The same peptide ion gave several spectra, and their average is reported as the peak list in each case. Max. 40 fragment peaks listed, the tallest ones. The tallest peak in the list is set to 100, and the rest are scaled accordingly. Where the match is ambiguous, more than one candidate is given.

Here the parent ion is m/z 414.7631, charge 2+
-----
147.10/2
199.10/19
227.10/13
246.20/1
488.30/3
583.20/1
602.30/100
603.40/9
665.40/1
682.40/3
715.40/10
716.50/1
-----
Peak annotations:
147.10	y1
246.20	y2
488.30	y4
602.30	y5
715.40	y6
227.10	b2
682.40	b6
665.40	b6-NH3
199.10	a2
603.40	y5 13C
716.50	y6 13C
Match: IINELVK 0.60; or ILNEIVK 0.40

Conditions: The specimen is from Schizosaccharomyces pombe. Fragmentation method: CID. Low-resolution MS/MS; allow 0.5 m/z on fragment masses.